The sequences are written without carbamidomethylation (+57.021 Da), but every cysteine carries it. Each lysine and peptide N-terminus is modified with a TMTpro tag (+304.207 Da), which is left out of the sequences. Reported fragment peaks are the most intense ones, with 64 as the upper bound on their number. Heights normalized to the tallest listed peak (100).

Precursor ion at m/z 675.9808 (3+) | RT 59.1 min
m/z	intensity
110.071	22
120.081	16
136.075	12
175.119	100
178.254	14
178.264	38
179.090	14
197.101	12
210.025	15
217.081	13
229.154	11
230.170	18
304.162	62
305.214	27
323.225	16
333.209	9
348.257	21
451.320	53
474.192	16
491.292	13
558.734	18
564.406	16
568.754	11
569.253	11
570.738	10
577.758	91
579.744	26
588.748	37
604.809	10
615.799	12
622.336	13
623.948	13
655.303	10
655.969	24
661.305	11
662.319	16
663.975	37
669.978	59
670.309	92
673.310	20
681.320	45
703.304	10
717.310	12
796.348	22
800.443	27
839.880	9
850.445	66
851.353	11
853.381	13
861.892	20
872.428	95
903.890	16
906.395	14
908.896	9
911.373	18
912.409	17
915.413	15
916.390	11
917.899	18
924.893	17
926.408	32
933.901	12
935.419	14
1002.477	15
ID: WMIDSRDDFTEER with a sodium ion in place of a proton (+21.982 Da); the site is not settled
Est. probability: 0.90
Protein match: Succinate dehydrogenase [ubiquinone] iron-sulfur subunit, mitochondrial (Sdhb, Q9CQA3)
Location: 220-232
Species: Mus musculus
Fragment assignments: immonium F = 120.081, y1 = 175.119, y2 = 304.162, intact tag = 305.214, SRDD internal = 474.192, b1 = 491.292, y9-H2O^2 = 568.754, y9-H2O^2 13C = 569.253, y9^2 = 577.758, b7^2 = 615.799, b2 = 622.336, precursor-H2O^3 = 669.978, precursor-NH3^3 = 670.309, b8^2 = 673.310, y5 = 681.320, y6 = 796.348, b11-NH3^2 = 853.381, b11^2 = 861.892, b4 = 872.428, y7 = 911.373, b12-NH3^2 = 917.899, b12^2 = 926.408

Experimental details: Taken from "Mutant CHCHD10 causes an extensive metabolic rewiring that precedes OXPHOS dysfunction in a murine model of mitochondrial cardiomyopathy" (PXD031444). The sample material stems from Mus musculus. Sample details: material: heart. Digestion enzyme: trypsin. Spectra were acquired by HCD fragmentation; the instrument was Orbitrap Fusion Lumos.